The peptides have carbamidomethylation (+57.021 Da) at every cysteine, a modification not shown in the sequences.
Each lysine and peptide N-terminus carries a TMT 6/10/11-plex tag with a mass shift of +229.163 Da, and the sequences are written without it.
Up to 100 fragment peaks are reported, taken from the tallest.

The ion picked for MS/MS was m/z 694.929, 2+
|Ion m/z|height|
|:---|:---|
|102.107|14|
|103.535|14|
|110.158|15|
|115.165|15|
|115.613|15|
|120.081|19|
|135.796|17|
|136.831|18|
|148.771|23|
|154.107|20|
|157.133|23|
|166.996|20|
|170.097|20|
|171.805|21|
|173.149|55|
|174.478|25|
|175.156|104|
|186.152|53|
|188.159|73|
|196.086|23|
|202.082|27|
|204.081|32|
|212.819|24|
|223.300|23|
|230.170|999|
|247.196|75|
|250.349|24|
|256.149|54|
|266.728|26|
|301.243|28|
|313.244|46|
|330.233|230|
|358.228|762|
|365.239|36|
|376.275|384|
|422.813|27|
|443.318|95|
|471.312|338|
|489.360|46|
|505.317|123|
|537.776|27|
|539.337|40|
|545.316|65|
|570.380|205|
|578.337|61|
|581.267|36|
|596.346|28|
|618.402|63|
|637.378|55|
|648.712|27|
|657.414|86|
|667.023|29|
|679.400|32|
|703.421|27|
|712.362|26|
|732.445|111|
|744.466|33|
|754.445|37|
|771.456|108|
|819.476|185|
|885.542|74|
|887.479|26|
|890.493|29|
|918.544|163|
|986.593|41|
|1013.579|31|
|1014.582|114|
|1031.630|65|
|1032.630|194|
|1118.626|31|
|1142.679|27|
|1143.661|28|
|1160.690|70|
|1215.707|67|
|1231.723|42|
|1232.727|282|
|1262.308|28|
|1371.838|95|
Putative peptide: QIVSNLEK [50%]; alternatively QLVSNLEK [50%]
Mass alone cannot separate the I and L versions.
Ion assignments (first sequence):
230.170	intact tag
358.228	b1
376.275	y1
471.312	b2
330.233	a1
570.380	b3
819.476	y5
918.544	y6
505.317	y2
732.445	y4
771.456	b5
443.318	a2
657.414	b4
1031.630	y7
618.402	y3
1013.579	b7
202.082	int(SN)

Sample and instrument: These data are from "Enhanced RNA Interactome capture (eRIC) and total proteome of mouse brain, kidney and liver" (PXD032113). Sample origin: Mus musculus. Digestion protease: trypsin. Mass spectrometer used: Orbitrap Fusion Lumos.